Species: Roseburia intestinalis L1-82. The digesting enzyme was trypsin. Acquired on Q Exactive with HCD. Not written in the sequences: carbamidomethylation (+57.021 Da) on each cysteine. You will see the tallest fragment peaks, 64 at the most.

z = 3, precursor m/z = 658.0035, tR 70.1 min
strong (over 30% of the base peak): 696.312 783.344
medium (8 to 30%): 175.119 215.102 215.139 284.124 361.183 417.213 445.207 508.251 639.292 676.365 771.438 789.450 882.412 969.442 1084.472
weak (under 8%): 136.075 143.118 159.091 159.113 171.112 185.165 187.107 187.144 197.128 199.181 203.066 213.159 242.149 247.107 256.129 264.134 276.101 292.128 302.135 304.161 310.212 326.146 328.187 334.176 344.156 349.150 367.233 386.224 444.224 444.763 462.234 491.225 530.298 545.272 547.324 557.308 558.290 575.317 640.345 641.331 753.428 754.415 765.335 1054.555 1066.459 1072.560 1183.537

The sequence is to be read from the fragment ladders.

The neutral mass calculated from the precursor m/z 658.0035 and charge 3+ is 1970.989 Da.

y ladder (C-terminus first), start = water + proton (19.018):
y1 175.119: +156.101 = R
y2 304.161: +129.042 = E
y3 361.183: +57.022 = G
y4 508.251: +147.068 = F
y5 639.292: +131.041 = M
y6 696.312: +57.020 = G
y7 783.344: +87.032 = S
y8 882.412: +99.068 = V
y9 969.442: +87.030 = S
y10 1084.472: +115.030 = D
y11 1183.537: +99.065 = V
Spacing between the final y ion and MH+: 788.46 = a gap (residues unknown)

b series, N-terminal residue first, counted from a proton (1.007):
b2 292.128: +291.121 = a mass that would fit Q + Y
b3 349.150: +57.022 = G
b4 462.234: +113.084 = L/I
b5 575.317: +113.083 = L/I
b6 676.365: +101.048 = T
b7 789.450: +113.085 = L/I

That gives (291.121 Da)GLLTLVDSVSGMFGER; these steps do not settle the rest. Read L as L or I.

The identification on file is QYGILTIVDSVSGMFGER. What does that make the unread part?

291.121 = QY (calculated 291.122)
The whole peptide comes to 1970.977 Da, against 1970.989 measured.

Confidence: very strong, 99%
Labelled peaks: 136.075 Y immonium, 143.118 int. GI-28, 159.113 int. SV-28, 171.112 int. GI, 175.119 y1, 185.165 int. IV-28, 187.107 int. SV, 187.144 int. LT-28, 197.128 int. LT-18, 203.066 int. DS, 213.159 int. IV, 215.102 int. VD, 215.139 int. LT, 264.134 a2, 276.101 int. SGM, 284.124 int. VDS-18, 292.128 b2, 302.135 int. VDS, 304.161 y2, 328.187 int. IVD, 334.176 int. YGI, 344.156 y3-17, 349.150 b3, 361.183 y3, 444.224 b4-18, 445.207 b4-17, 462.234 b4, 491.225 y4-17, 508.251 y4, 547.324 a5, 557.308 b5-18, 558.290 b5-17, 575.317 b5, 639.292 y5, 676.365 b6, 696.312 y6, 765.335 y7-18, 771.438 b7-18, 783.344 y7, 789.450 b7, 882.412 y8, 969.442 y9, 1066.459 y10-18, 1072.560 b10-18, 1084.472 y10, 1183.537 y11